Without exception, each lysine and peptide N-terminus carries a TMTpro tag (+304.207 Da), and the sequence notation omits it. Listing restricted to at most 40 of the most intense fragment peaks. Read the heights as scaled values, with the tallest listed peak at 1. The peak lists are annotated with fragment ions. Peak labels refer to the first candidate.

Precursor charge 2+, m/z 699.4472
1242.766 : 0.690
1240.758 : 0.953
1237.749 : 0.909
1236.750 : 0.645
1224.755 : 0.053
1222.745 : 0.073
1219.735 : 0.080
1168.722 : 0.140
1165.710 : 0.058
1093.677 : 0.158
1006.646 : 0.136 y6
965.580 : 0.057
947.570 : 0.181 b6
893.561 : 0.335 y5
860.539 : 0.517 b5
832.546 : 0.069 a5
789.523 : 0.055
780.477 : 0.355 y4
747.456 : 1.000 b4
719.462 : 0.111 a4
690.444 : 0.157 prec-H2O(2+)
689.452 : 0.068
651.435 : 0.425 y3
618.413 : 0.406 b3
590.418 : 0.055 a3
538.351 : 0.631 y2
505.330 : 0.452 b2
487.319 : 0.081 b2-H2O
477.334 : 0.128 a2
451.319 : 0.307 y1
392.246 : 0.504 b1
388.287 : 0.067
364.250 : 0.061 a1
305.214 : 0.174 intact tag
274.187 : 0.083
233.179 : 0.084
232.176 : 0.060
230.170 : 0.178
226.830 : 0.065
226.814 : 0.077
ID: SILEISK
Estimated confidence: fairly confident, 85%
Close rivals: SILELSK, doubtful, 10%
PTMs: only the fixed ones
Elemental formula: C51[13C]14H114N10[15N]4O18
Calculated mass: 1396.8787 Da
Mass error: +0.8 ppm
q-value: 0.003
Protein: Dihydrolipoamide acetyltransferase component of pyruvate dehydrogenase complex (pdhC, Q6MPR6)
Protein positions: 428-434
Taxon: Bdellovibrio bacteriovorus
Precursor neutral mass: 1396.880 Da

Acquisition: The sample originates from Bdellovibrio bacteriovorus HD100. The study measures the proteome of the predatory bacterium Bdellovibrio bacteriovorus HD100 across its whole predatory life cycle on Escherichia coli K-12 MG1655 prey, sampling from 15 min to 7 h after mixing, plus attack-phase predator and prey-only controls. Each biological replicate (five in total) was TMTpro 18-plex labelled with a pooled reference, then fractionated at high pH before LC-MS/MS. Sample details: strain: HD100 and K-12 MG1655; material: cell pellet; genotype: wild type; medium: Ca/HEPES buffer. Digest: trypsin. Measurements were performed with Orbitrap Fusion Lumos as the instrument.